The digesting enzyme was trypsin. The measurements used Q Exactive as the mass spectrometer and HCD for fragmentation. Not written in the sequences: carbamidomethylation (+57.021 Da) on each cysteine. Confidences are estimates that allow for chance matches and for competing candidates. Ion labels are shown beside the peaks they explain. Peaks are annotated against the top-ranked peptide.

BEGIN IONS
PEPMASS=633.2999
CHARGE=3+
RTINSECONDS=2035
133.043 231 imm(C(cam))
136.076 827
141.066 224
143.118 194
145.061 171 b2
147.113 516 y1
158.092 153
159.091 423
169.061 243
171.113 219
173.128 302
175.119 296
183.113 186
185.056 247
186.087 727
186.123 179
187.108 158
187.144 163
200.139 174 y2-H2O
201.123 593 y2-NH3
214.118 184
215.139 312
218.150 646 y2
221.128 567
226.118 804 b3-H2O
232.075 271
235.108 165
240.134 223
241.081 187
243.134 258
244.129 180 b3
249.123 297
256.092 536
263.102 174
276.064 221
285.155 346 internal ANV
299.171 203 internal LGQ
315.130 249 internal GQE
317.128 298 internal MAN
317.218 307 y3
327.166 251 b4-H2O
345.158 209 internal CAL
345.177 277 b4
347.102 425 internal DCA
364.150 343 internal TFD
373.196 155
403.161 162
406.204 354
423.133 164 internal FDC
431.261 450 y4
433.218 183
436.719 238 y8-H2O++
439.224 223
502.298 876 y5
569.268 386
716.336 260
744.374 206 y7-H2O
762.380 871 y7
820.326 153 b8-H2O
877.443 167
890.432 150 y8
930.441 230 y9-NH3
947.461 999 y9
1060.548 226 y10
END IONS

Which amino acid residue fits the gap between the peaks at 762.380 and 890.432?
Spacing 128.052 -> glutamine (Q), residue mass 128.059.

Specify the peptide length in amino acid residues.
The peptide is 18 residues long.

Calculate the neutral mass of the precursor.
1896.878 Da, where the mass equals 3 times (m/z − 1.00728).

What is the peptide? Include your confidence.
GSVTFDCALGQEMANVAK 0.99

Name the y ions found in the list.
y1, y2, y3, y4, y5, y7, y8, y9 and y10.

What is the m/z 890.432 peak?
m/z 890.432 is due to y8, that is, the last 8 residues (QEMANVAK), charge 1+.

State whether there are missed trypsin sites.
Zero missed sites.